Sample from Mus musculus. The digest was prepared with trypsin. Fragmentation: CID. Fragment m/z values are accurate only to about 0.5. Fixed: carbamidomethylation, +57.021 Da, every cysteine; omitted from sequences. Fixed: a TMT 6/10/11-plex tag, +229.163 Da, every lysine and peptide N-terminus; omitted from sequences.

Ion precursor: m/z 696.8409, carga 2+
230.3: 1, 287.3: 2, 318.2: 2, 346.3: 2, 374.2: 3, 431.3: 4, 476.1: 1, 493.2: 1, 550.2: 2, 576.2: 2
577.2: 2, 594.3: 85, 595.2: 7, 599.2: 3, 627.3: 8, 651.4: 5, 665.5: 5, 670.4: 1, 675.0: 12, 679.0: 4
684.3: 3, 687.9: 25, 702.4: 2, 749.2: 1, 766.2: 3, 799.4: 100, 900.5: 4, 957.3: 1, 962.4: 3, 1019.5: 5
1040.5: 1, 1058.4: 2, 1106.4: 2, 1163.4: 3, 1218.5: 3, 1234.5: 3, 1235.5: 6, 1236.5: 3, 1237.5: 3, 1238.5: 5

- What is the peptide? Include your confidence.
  {"GSGPVGDTGTCR": 0.99}

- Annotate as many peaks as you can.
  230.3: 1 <unassigned>, 287.3: 2 <b1>, 318.2: 2 <unassigned>, 346.3: 2 <unassigned>, 374.2: 3 <b2>, 431.3: 4 <b3>, 476.1: 1 <y4-NH3>, 493.2: 1 <y4>, 550.2: 2 <unassigned>, 576.2: 2 <y5-H2O>
577.2: 2 <y5-NH3>, 594.3: 85 <y5>, 595.2: 7 <y5 isotope>, 599.2: 3 <a5>, 627.3: 8 <b5>, 651.4: 5 <unassigned>, 665.5: 5 <unassigned>, 670.4: 1 <unassigned>, 675.0: 12 <unassigned>, 679.0: 4 <unassigned>
684.3: 3 <b6>, 687.9: 25 <precursor-H2O 2+>, 702.4: 2 <unassigned>, 749.2: 1 <y7-NH3>, 766.2: 3 <y7>, 799.4: 100 <b7>, 900.5: 4 <b8>, 957.3: 1 <unassigned>, 962.4: 3 <y9>, 1019.5: 5 <y10>
1040.5: 1 <b10-H2O>, 1058.4: 2 <b10>, 1106.4: 2 <y11>, 1163.4: 3 <unassigned>, 1218.5: 3 <b11>, 1234.5: 3 <unassigned>, 1235.5: 6 <unassigned>, 1236.5: 3 <unassigned>, 1237.5: 3 <unassigned>, 1238.5: 5 <unassigned>

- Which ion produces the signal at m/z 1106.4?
  m/z 1106.4 is assigned as y11, that is, the last 11 residues (SGPVGDTGTCR), charge 1+.

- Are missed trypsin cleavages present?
  No missed sites.

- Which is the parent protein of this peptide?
  Ubiquitin carboxyl-terminal hydrolase MINDY-2 (Mindy2, Q6PDI6), residues 110 to 121.

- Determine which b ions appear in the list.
  b1, b2, b3, b5, b6, b7, b8, b10 and b11.